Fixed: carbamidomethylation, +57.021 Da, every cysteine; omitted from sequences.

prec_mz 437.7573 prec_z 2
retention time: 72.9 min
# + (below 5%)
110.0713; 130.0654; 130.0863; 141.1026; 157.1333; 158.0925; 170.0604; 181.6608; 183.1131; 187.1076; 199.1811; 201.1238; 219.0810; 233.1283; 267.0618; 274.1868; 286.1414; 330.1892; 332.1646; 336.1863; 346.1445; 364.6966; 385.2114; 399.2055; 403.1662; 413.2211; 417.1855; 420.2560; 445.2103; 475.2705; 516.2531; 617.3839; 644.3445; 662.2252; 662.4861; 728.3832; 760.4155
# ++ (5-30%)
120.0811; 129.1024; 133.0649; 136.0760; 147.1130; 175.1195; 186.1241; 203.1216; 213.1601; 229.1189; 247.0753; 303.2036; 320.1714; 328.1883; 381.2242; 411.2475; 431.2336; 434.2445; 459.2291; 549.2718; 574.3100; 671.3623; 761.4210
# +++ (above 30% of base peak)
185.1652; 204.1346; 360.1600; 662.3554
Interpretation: LVLDMVGK [0.99]
Modifications: none | Elemental formula: C39H71N9O11S | Precursor error: +0.8 ppm | Matched intensity: 75% | Bond coverage: 7 of 7 | From protein: Inosine-5'-monophosphate dehydrogenase (guaB, P9WKI7) | Location: 291-298 | Taxon: Mycobacterium tuberculosis | Residues whose order the peaks leave open: none
Fragment matches: 147.1130 (y1), 204.1346 (y2), 303.2036 (y3), 434.2445 (y4), 549.2718 (y5), 662.3554 (y6), 761.4210 (y7), 213.1601 (b2), 129.1024 (y1-18), 130.0863 (y1-17), 186.1241 (y2-18), 187.1076 (y2-17), 644.3445 (y6-18), 185.1652 (a2), 201.1238 (int. LD-28), 219.0810 (int. DM-28), 229.1189 (int. LD), 247.0753 (int. DM), 328.1883 (int. VLD), 346.1445 (int. DMV), 360.1600 (int. LDM), 403.1662 (int. DMVG), 459.2291 (int. VLDM)
Another precursor seems to contribute: FGPYHVR (2+), giving 175.1195 (y1), 274.1868 (y2), 411.2475 (y3), 574.3100 (y4), 671.3623 (y5), 728.3832 (y6)

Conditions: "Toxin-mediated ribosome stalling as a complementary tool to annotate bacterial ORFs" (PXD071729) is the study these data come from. The material is from Mycobacterium tuberculosis H37Rv. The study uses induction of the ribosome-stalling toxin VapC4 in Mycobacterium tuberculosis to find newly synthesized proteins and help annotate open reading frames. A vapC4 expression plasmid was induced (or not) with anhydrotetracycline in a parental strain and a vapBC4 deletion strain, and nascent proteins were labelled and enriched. Digestion protease: trypsin. The experiment used Orbitrap Eclipse as its mass spectrometer.